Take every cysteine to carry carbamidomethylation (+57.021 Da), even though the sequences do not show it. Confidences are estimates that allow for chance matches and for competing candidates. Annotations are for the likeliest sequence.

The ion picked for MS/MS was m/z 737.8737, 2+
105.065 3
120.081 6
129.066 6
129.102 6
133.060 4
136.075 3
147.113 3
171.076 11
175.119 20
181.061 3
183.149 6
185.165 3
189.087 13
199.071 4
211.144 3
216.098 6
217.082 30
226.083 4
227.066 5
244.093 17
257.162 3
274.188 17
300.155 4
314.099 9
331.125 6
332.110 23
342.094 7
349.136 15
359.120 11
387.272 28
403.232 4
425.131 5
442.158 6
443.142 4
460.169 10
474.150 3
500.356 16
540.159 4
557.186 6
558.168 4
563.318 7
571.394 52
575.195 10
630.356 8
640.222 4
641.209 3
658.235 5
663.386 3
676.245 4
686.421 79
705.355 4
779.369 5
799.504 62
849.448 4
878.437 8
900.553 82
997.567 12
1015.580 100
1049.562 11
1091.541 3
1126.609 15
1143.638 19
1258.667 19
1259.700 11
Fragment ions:
* 175.119 = y1 +R
* 274.188 = y2 +V
* 387.272 = y3 +L
* 500.356 = y4 +L
* 571.394 = y5 +A
* 686.421 = y6 +D
* 799.504 = y7 +L
* 900.553 = y8 +T
* 1015.580 = y9 +D
* 1143.638 = y10 +Q
* 1258.667 = y11 +D
* 217.082 = b2 +TD
* 332.110 = b3 +D
* 460.169 = b4 +Q
* 575.195 = b5 +D
* 676.245 = b6 +T
* 257.162 = y2-NH3
* 997.567 = y9-H2O
* 1126.609 = y10-NH3
* 563.318 = y10-H2O++
* 199.071 = b2-H2O
* 314.099 = b3-H2O
* 442.158 = b4-H2O
* 443.142 = b4-NH3
* 557.186 = b5-H2O
* 558.168 = b5-NH3
* 658.235 = b6-H2O
* 189.087 = a2
* 216.098 = int(DQ-CO)
* 244.093 = int(DQ)
* 300.155 = int(LDA)
* 359.120 = int(DDQ)
* 474.150 = int(DDQD)
First choice: TDDQDTLDALLVR
Posterior probability: 0.99
Mods: none; Calculated mass: 1473.7311 Da; Precursor error: +1.2 ppm; Taxon: Pisum sativum; Stretches of unproven order: T1-D2

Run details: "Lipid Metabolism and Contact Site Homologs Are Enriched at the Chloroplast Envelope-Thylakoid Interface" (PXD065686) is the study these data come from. The sample derives from Lathyrus oleraceus. Sample details: material: chloroplast membrane fraction; extract: sucrose gradient membrane fraction, in-gel tryptic digest. Cleaved with trypsin. Data acquired on Orbitrap Eclipse.